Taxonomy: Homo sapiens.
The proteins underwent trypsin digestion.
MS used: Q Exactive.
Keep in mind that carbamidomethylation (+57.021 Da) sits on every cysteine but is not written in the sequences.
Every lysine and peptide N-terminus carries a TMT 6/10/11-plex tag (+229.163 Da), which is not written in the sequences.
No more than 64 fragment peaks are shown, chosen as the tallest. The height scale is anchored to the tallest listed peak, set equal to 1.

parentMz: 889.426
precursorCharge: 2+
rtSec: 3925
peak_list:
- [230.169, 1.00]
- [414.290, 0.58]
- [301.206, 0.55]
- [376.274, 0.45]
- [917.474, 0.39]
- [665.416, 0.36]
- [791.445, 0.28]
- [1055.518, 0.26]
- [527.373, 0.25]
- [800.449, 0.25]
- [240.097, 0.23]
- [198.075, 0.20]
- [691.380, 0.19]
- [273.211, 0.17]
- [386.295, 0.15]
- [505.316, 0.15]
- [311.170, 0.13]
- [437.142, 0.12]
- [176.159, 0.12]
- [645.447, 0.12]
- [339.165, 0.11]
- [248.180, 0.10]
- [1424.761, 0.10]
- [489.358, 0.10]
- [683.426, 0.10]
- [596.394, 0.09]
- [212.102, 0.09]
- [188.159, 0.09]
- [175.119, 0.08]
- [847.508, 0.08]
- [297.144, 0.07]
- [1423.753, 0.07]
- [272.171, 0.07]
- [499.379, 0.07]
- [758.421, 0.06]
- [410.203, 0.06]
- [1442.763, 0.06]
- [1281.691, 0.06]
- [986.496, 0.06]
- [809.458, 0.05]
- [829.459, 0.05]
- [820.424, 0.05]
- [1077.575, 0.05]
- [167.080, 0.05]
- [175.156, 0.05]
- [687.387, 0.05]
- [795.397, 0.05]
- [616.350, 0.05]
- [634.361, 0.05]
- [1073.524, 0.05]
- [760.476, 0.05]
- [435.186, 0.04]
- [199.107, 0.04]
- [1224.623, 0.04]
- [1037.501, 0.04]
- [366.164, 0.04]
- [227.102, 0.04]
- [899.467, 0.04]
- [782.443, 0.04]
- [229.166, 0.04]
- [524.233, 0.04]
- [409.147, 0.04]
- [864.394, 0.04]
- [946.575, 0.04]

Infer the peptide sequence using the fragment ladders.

The precursor appears at m/z 889.426 with charge 2+; its neutral mass is 1776.837 Da.

y ladder, read from the C-terminal end, beginning with water plus a proton (19.018):
y1 376.274: +357.256 = K(+229.16)
y2 505.316: +129.042 = E
y3 634.361: +129.045 = E
y4 691.380: +57.019 = G
y5 820.424: +129.044 = E
y6 917.474: +97.050 = P
Subtract the last y ion from the whole peptide (MH+): 860.37 = a stretch that the mass alone does not identify

b series (read from the N-terminus; start 1.007, a proton):
b1 301.206: +300.199 = A with the terminal +229.16
b2 414.290: +113.084 = L/I
b3 527.373: +113.083 = L/I

Joining the ladders at b 527.373 and y 917.474: 334.00 = a stretch that the mass alone does not identify

These singly charged ions give only part of the sequence: ALL[334.00 Da]PEGEEK. L stands for leucine or isoleucine, which have the same mass.

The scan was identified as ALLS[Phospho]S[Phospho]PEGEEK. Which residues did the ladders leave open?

334.00: S[Phospho]S[Phospho], 333.997 by calculation
The peptide's calculated mass is 1776.835 Da.

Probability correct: 0.99
Fragment ions:
| m/z | ion |
|---|---|
| 376.274 | y1 |
| 505.316 | y2 |
| 634.361 | y3 |
| 691.380 | y4 |
| 820.424 | y5 |
| 917.474 | y6 |
| 301.206 | b1 |
| 414.290 | b2 |
| 527.373 | b3 |
| 616.350 | y3-H2O |
| 899.467 | y6-H2O |
| 986.496 | y7-H3PO4 |
| 596.394 | b4-H3PO4 |
| 273.211 | a1 |
| 386.295 | a2 |
| 499.379 | a3 |
| 230.169 | cleaved tag |